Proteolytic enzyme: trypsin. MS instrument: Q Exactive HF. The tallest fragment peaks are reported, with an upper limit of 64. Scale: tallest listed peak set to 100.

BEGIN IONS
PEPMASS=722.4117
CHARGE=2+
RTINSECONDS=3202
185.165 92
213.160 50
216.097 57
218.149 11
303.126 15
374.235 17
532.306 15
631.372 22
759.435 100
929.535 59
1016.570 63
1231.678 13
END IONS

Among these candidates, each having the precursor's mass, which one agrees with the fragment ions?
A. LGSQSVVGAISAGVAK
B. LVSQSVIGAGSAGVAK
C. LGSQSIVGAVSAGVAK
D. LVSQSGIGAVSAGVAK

Answer: D
Tally of matched b and y ions: 3 for A, 7 for B, 5 for C and 9 for D.

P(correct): 0.99
Fragment annotation: y9 759.435, a2 185.165, y12 1016.570, y11 929.535, int. SQ 216.097, b2 213.160, y7 631.372, y4 374.235, y6 532.306, int. SQS 303.126, y14 1231.678, y2 218.149